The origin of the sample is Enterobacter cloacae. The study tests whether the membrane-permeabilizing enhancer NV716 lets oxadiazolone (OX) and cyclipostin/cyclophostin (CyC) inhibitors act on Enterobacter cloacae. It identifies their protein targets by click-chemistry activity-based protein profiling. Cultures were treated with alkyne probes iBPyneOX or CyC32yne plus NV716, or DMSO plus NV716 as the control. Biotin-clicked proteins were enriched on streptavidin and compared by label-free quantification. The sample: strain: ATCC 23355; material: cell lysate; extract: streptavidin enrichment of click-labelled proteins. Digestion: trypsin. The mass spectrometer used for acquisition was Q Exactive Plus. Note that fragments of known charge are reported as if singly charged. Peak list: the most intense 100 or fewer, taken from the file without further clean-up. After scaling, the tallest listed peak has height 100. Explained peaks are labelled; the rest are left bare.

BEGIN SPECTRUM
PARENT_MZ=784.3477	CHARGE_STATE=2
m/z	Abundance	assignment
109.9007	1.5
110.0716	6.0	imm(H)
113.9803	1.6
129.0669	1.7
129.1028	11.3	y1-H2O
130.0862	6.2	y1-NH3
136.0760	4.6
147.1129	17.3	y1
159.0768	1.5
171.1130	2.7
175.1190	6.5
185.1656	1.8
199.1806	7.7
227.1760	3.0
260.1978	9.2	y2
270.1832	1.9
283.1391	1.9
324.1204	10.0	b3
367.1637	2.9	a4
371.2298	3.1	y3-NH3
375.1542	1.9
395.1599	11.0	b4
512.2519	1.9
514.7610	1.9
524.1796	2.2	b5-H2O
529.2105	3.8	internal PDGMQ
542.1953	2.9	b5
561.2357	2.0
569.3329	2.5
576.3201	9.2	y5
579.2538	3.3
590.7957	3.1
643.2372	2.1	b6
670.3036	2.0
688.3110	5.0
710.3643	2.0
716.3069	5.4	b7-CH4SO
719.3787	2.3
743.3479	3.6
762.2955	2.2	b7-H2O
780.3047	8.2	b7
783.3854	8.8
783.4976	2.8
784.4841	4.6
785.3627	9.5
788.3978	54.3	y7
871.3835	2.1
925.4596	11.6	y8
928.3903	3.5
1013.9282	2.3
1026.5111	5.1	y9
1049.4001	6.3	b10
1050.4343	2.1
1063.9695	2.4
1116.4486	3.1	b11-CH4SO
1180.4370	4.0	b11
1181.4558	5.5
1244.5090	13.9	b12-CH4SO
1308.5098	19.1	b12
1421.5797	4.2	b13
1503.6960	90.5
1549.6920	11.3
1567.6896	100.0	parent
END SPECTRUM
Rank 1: [Gln->pyro-Glu]-QPDAM[Oxidation]THPDGMQIK - 0.99
PTMs: cyclisation to pyroglutamate on the N-terminus and oxidation on M5
Formula: C65H102N18O23S2
Error: +0.1 ppm
Share of listed intensity explained: 61%
Cleavages seen: 10 of 13
Source protein: Catabolite activator protein (crp, A0A094XFJ0)
Protein positions: 154-167
Organism: Enterobacter cloacae
Order not shown by the fragments: Q1-D3, P8-D9